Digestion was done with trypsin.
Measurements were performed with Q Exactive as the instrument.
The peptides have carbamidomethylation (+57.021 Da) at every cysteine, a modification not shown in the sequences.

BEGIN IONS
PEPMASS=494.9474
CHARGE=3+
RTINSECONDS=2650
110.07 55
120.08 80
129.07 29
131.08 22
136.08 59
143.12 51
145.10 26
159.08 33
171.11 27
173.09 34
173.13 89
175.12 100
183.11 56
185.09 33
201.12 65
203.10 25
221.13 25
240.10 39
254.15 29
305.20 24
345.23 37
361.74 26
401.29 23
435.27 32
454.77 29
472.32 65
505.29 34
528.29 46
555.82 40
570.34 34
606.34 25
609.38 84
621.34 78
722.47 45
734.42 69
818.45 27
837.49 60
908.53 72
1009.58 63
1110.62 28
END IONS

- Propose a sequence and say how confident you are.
  LSATTTADIHALLR, confident

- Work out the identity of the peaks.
  y1 at 175.12; a2 at 173.13; y5 at 609.38; y8 at 908.53; b2 at 201.12; y4 at 472.32; y9 at 1009.58; y7 at 837.49; b2-H2O at 183.11; Imm-H at 110.07; y6 at 722.47; y10 2+ at 555.82; y9 2+ at 505.29; internal AT at 173.09; internal TT-H2O at 185.09; internal SA at 159.08; internal IHAL at 435.27; b3-H2O at 254.15; y8 2+ at 454.77; y10 at 1110.62; internal AT-CO at 145.10; y6 2+ at 361.74; y11 2+ at 606.34; internal TT at 203.10; y5 2+ at 305.20; y3 at 401.29; internal SA-CO at 131.08